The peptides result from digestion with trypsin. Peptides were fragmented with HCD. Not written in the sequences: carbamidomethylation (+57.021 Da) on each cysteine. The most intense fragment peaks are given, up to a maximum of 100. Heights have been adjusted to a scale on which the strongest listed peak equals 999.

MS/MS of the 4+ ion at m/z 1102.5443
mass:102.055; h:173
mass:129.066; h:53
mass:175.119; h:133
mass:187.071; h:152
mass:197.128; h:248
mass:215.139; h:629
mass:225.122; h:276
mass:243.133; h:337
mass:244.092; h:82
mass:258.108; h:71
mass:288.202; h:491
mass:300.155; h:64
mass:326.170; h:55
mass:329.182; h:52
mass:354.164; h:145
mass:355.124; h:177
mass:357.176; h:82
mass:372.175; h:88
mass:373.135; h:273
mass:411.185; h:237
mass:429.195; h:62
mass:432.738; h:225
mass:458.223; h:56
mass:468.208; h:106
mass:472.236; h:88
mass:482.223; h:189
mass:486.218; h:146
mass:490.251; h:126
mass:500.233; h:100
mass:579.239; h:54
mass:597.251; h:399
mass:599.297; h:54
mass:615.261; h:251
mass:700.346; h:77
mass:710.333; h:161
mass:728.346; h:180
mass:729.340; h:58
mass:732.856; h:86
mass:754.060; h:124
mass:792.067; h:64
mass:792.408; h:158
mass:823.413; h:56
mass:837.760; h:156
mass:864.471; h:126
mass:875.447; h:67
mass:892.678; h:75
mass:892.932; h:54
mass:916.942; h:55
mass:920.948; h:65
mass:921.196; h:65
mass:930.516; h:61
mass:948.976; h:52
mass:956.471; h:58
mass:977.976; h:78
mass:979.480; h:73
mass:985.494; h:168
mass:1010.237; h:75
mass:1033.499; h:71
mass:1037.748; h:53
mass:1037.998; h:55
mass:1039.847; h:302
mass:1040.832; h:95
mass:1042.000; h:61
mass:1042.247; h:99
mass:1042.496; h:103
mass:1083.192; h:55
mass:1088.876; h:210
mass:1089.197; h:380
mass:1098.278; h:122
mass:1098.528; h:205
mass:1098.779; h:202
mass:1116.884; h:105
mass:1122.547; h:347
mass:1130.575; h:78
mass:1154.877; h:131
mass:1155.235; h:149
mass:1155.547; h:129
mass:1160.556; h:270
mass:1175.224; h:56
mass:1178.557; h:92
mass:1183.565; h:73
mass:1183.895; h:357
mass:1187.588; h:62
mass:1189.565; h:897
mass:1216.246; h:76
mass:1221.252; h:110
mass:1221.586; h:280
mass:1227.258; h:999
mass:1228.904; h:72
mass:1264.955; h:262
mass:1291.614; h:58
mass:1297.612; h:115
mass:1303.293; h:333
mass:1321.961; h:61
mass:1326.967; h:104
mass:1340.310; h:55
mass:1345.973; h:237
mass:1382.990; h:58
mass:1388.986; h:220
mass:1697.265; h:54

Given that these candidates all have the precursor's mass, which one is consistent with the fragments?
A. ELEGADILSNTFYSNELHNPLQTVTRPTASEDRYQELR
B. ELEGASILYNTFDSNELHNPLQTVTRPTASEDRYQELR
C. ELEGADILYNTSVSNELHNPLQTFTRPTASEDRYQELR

A

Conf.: 99%
Peak assignments: y31+++ at 1227.258, y30+++ at 1189.565, a2+ at 215.139, y2+ at 288.202, b6-H2O+ at 597.251, y28+++ at 1122.547, b2+ at 243.133, y33+++ at 1303.293, y26+++ at 1039.847, b2-H2O+ at 225.122, int. EGAD at 373.135, y29+++ at 1160.556, y32+++ at 1264.955, b6+ at 615.261, b4-H2O+ at 411.185, y35+++ at 1345.973, y6++ at 432.738, y36+++ at 1388.986, y27+++ at 1088.876, p-NH3++++ isotope at 1098.528, p-NH3++++ 2nd isotope at 1098.779, b5-H2O+ at 482.223, b7+ at 728.346, a1+ at 102.055, y25+++ at 985.494, b7-H2O+ at 710.333, y20+++ isotope at 792.408, y21+++ at 837.760, int. EG at 187.071, int. PTASE at 486.218, b3-H2O+ at 354.164, y1+ at 175.119, y7++ at 490.251, y6+ at 864.471, y19+++ at 754.060, p-NH3++++ at 1098.278, y34+++ at 1326.967, b10+ at 1042.496, b5+ at 500.233, y36++++ isotope at 1042.247, y9-NH3+ at 1178.557, b3+ at 372.175, a5+ at 472.236, y12++ at 732.856, int. NE at 244.092, int. NEL at 357.176, y19++ at 1130.575, a7+ at 700.346, y7+ at 979.480, int. QE at 258.108, y22+++ at 875.447, y20+++ at 792.067, int. LEG at 300.155, b4+ at 429.195, y20++ at 1187.588, y36++++ at 1042.000, y24+++ at 956.471, b8-H2O+ at 823.413, int. GA at 129.066, int. QTV at 329.182